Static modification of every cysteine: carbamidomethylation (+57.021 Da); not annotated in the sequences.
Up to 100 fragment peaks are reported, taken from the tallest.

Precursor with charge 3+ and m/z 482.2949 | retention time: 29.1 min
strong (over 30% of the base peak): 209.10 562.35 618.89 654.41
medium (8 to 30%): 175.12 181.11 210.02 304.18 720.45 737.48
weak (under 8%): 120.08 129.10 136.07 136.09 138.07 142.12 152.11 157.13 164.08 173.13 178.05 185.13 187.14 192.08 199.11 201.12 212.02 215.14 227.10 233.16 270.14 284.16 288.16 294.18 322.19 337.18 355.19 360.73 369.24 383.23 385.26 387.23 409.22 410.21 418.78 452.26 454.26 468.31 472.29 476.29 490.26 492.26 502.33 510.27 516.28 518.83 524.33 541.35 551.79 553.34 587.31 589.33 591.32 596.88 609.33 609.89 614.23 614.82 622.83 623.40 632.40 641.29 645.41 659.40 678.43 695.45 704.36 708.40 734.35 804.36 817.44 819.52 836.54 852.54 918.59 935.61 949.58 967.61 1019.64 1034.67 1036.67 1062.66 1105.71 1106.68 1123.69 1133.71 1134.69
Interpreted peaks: 175.12 (y1 +R), 385.26 (y3 +PI), 737.48 (y6 +PVR), 369.24 (y6^2), 836.54 (y7 +V), 418.78 (y7^2), 935.61 (y8 +V), 468.31 (y8^2), 1036.67 (y9 +T), 518.83 (y9^2), 1123.69 (y10 +S), 562.35 (y10^2), 618.89 (y11^2 +I), 654.41 (y12^2 +A), 209.10 (b2 +HA), 322.19 (b3 +I), 409.22 (b4 +S), 510.27 (b5 +T), 609.33 (b6 +V), 708.40 (b7 +V), 524.33 (y4-NH3), 623.40 (y5-NH3), 720.45 (y6-NH3), 360.73 (y6-NH3^2), 819.52 (y7-NH3), 918.59 (y8-NH3), 1019.64 (y9-NH3), 553.34 (y10-H2O^2), 609.89 (y11-H2O^2), 645.41 (y12-H2O^2), 304.18 (b3-H2O), 492.26 (b5-H2O), 591.32 (b6-H2O), 181.11 (a2), 476.29 (prec-H2O^3), 157.13 (int(AI-CO)), 173.13 (int(IS-CO)), 185.13 (int(AI)), 201.12 (int(IS)), 270.14 (int(STV-H2O)), 288.16 (int(STV))
Sequence: HAISTVVPVRPIR
Assignment confidence: 99%
Could also be: nothing close
PTMs: none | Precursor error: -3.1 ppm | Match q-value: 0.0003 | Residues whose order the peaks leave open: P8-R10, P11-I12

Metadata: Cleaved with trypsin. Recorded with HCD fragmentation (instrument: LTQ Orbitrap Elite).